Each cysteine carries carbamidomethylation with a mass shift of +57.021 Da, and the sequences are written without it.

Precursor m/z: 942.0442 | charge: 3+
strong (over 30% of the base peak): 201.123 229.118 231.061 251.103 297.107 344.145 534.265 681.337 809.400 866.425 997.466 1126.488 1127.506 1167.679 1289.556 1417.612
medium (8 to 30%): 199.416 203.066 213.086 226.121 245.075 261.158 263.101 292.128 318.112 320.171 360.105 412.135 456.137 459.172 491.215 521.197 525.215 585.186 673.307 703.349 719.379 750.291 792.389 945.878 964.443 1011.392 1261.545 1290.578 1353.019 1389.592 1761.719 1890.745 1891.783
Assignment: YRVDFQGMEYQGGDDEFFDLDDY [99%]
Formula: C126H166N28O45S
Error: -6.2 ppm
Share of listed intensity explained: 70%
Neutral mass: 2823.111 Da
Residues whose order the peaks leave open: Y1-R2, V3-D4, G12-D15, F17-D19, D22-Y23
Peak assignments: [(1126.488, "b9"), (1417.612, "b11"), (297.107, "y2"), (809.400, "b6"), (997.466, "b8"), (866.425, "b7"), (201.123, "int DL-CO"), (1289.556, "b10"), (534.265, "b4"), (344.145, "int DLD"), (231.061, "int DD"), (229.118, "int DL"), (681.337, "b5"), (945.878, "b16++"), (1890.745, "b16"), (459.172, "int DLDD"), (491.215, "int FDLD"), (360.105, "int DDE"), (412.135, "y3"), (203.066, "int DD-CO"), (1761.719, "b15"), (525.215, "y4"), (320.171, "b2"), (263.101, "int DF"), (292.128, "int YQ"), (245.075, "int DE"), (318.112, "int GME")]

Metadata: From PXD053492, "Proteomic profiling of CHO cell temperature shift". The sample comes from Cricetulus griseus. Recorded for this sample: strain: CHO-K1 (monoclonal antibody producing); material: cells; medium: SFM-II; treatment: 37 °C (no shift). For digestion, trypsin was used. Mass spectrometer Orbitrap Eclipse, fragmentation HCD.